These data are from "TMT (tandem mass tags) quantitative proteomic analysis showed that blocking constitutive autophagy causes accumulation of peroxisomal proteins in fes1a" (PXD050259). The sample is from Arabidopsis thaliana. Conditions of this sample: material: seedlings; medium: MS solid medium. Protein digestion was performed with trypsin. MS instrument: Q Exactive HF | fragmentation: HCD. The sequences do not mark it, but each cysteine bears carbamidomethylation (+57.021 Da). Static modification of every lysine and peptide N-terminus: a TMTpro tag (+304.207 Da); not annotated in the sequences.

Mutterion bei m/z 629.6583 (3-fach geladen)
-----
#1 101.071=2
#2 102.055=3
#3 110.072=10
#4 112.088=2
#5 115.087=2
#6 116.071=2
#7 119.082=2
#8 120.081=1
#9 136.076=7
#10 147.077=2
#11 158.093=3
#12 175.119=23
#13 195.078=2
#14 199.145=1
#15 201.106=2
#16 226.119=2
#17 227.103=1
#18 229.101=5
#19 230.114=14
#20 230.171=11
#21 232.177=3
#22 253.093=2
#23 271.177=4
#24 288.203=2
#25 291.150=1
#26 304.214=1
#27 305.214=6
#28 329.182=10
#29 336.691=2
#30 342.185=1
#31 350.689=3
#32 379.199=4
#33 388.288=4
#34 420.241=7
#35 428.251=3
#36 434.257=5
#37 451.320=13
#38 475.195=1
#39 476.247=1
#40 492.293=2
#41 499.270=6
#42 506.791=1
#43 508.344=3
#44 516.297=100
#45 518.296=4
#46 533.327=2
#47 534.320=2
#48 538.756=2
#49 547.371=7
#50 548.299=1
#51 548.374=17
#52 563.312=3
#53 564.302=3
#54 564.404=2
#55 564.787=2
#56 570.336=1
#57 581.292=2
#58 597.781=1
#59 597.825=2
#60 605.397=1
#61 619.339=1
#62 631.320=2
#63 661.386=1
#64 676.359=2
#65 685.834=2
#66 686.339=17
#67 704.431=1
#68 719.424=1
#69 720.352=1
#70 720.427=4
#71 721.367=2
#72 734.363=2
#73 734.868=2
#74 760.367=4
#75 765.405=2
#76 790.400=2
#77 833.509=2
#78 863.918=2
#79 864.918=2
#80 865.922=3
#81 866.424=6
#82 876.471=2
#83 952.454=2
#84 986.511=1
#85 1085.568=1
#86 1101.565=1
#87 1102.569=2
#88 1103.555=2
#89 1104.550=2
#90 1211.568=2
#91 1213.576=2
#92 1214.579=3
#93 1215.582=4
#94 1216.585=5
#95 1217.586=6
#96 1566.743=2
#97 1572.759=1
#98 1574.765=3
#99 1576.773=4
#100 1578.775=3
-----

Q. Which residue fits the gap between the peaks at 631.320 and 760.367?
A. It works out to 129.047, which fits glutamate (E) (residue mass 129.043).

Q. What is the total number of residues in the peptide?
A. Length: 10 residues.

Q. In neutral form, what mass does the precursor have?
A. Using (m/z − 1.00728) × 3, the mass is 1885.953 Da.

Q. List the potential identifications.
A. {"DCKDEDPMIR": "confident, 99%"}

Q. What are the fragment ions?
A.
  516.297 y4
  175.119 y1
  686.339 b6^2
  420.241 b1
  305.214 cleaved tag
  499.270 y4-NH3
  271.177 y2-NH3
  760.367 y6
  564.302 b4^2
  158.093 y1-NH3
  102.055 imm(E)
  288.203 y2
  631.320 y5
  112.088 imm(R-NH3)
  734.868 b7^2
  734.363 y9^2
  342.185 internal-PMI
  506.791 b3^2

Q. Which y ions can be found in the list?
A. y1, y2, y4, y5, y6 and y9.